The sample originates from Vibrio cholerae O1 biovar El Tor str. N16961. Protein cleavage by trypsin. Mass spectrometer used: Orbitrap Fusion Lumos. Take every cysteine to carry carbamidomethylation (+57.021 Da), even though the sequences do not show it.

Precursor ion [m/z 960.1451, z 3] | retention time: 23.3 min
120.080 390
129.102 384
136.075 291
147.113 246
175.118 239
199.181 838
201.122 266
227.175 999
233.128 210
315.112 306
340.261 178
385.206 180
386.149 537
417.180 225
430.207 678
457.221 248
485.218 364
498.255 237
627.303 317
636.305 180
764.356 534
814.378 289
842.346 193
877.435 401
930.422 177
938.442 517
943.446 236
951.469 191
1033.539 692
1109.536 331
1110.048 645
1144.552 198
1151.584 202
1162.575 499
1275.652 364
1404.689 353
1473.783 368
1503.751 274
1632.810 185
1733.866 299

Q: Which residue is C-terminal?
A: Residue: lysine (K).

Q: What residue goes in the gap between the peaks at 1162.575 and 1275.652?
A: The gap is 113.077, which matches leucine or isoleucine (L/I), residue mass 113.084.

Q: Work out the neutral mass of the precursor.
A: Result 2877.413 Da; calc: (m/z − 1.00728) × 3.

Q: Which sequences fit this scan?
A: {"ILLSSM(ox)PGCAVTEVEIEGVLHEYSTK": "99%"}

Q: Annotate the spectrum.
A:
y1-H2O	129.102
immonium Y	136.075
y1	147.113
a2	199.181
internal-LS	201.122
b2	227.175
internal-PGC	315.112
b3	340.261
internal-PGCA	386.149
internal-PGCAV	485.218
y4	498.255
y5	627.303
y6	764.356
y7	877.435
y9	1033.539
y20++	1109.536
y10-H2O	1144.552
y10	1162.575
y11	1275.652
y12	1404.689
y13	1503.751
y14	1632.810
y15	1733.866